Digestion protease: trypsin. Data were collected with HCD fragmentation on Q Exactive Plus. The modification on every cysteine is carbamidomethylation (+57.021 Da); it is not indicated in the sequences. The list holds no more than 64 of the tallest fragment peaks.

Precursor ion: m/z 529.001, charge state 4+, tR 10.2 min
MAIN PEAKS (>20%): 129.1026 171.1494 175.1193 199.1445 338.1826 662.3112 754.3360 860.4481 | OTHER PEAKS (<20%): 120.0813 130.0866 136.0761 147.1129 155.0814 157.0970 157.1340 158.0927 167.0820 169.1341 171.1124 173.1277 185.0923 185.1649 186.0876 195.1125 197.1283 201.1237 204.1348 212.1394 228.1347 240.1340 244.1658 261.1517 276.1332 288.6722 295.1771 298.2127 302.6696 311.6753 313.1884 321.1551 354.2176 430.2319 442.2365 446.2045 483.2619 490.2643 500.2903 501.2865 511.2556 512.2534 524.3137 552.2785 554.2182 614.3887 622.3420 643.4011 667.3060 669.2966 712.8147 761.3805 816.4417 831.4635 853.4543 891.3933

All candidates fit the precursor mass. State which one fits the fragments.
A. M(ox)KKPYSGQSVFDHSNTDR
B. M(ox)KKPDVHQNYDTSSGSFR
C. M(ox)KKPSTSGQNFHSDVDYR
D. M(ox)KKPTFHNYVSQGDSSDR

It's C: M(ox)KKPSTSGQNFHSDVDYR.

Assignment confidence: 0.99
Annotated peaks: [(338.1826, "y2"), (175.1193, "y1"), (754.3360, "y6"), (120.0813, "immonium F"), (891.3933, "y7"), (136.0761, "immonium Y"), (552.2785, "y4"), (501.2865, "b4"), (158.0927, "y1-17"), (212.1394, "b2-64"), (712.8147, "y12^2"), (667.3060, "y5"), (669.2966, "y11^2"), (446.2045, "y7^2"), (313.1884, "KPS internal"), (321.1551, "y2-17"), (295.1771, "KPS-18 internal")]